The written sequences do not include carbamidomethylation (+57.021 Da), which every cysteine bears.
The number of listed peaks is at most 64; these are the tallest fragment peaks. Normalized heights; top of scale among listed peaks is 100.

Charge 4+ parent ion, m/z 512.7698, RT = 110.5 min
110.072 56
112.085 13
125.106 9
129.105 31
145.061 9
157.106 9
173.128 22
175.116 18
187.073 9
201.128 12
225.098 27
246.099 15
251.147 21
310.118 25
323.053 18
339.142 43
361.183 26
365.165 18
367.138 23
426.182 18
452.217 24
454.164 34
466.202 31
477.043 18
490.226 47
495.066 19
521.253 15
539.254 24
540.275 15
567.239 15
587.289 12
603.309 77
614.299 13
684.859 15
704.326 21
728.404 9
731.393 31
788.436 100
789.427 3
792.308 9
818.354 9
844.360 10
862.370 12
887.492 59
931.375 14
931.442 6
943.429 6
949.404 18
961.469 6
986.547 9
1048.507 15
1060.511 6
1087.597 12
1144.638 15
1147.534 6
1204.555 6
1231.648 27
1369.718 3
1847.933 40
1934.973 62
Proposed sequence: LSGGDHIHSGTVVGKLEGER
Conf.: 99%
Chemical formula: C86H142N28O30; Matched intensity: 54%; Cleavages seen: 14 of 19; Observed mass: 2047.050 Da; Residues whose order the peaks leave open: G3-I7, G18-E19
Peak annotations:
* 788.436 = y(7)
* 603.309 = y(5)
* 1934.973 = y(19)
* 887.492 = y(8)
* 110.072 = imm(H)
* 490.226 = y(4)
* 1847.933 = y(18)
* 731.393 = y(6)
* 225.098 = internal HS
* 1231.648 = y(12)
* 361.183 = y(3)
* 367.138 = internal GGDH
* 173.128 = a(2)
* 175.116 = y(1)
* 684.859 = y(13)²⁺
* 1144.638 = y(11)
* 112.085 = imm(R-NH3)
* 1087.597 = y(10)
* 145.061 = internal SG
* 187.073 = internal EG
* 986.547 = y(9)
* 943.429 = b(10)-H2O

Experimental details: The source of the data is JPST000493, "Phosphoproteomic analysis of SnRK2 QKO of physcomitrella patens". The sample: organism: Physcomitrella patens. Digest: trypsin. Measurements were performed with TripleTOF 5600 as the instrument.